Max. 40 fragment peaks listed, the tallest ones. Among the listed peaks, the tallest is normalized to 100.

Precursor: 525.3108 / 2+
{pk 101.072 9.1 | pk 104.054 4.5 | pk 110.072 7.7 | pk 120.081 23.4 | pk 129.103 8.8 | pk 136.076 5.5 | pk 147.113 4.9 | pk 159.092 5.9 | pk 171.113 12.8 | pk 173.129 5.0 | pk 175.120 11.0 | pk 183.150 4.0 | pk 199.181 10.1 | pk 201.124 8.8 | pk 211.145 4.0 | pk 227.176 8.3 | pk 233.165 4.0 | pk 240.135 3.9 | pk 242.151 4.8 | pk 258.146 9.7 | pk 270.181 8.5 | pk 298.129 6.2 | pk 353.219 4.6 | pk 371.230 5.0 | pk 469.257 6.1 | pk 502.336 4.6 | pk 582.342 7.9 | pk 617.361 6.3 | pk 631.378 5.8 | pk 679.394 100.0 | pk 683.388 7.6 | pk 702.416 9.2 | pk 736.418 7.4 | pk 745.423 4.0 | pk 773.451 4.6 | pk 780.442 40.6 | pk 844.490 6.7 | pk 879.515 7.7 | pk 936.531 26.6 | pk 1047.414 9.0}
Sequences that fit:
- LGVTPLFFR (confidence 99%)
Modifications: none
Chemical formula: C52H80N12O11
Monoisotopic mass: 1048.6070 Da
Source protein: ATPase, putative (Tb07.21H15.520, Q57XR3)
Protein's organism: Trypanosoma brucei
Observed mass: 1048.607 Da
Order taken from the database: none
Peaks accounted for: F immonium at 120.081, b2 at 171.113, internal VT-CO at 173.129, y1 at 175.120, internal PL-CO at 183.150, internal VT at 201.124, internal PL at 211.145, internal GVT-H2O at 240.135, internal GVT at 258.146, b3 at 270.181, b4-H2O at 353.219, b4 at 371.230, y3 at 469.257, y4 at 582.342, y5 at 679.394, y6 at 780.442, y7 at 879.515, y8 at 936.531

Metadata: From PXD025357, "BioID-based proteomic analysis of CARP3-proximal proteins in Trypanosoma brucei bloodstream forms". Source species: Trypanosoma brucei. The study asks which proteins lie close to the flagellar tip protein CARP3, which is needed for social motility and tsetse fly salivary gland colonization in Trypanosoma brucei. Sample details: material: cells; time: bloodstream form. Cleavage enzyme: trypsin. Instrument of acquisition: Q Exactive. These are deconvoluted peaks, so an ion of higher charge, the precursor included, can appear at its 1+ m/z.